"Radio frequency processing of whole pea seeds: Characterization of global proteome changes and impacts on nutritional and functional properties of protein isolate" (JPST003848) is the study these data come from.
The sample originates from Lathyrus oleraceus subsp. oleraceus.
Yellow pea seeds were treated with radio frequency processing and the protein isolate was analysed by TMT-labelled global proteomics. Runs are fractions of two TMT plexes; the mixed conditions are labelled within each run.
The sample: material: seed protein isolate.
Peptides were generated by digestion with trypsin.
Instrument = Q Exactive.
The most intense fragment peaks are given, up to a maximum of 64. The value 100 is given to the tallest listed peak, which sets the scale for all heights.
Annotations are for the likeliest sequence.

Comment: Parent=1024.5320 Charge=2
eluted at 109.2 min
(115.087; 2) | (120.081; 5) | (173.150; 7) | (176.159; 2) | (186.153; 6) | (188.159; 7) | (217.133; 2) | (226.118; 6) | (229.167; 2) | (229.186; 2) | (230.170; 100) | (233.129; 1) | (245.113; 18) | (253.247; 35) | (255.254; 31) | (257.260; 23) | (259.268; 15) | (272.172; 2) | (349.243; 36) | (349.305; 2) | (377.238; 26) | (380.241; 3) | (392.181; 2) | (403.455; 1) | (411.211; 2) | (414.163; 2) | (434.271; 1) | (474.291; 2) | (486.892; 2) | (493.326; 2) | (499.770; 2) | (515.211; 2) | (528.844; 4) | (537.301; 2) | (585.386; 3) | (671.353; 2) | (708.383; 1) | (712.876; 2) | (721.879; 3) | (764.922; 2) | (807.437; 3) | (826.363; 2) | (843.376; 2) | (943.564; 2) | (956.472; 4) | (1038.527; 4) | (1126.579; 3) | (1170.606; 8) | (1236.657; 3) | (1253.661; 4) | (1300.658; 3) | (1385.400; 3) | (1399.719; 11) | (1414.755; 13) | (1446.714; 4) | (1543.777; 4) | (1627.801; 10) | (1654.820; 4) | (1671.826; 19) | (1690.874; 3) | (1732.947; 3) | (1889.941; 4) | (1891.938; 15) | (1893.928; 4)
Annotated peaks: 120.081 = imm(F), 230.170 = cleaved tag, 349.243 = a(1), 377.238 = b(1), 414.163 = y(3), 474.291 = b(2), 515.211 = y(4), 826.363 = y(7)-17, 956.472 = y(8), 1170.606 = y(10), 1446.714 = y(12), 1671.826 = y(14)
Ranking:
1) [+229.1629]-FPQFETLINTLTFPE with a sodium ion in place of a proton (+21.982 Da) (unlocalised) (90%)
Measured neutral mass: 2047.049 Da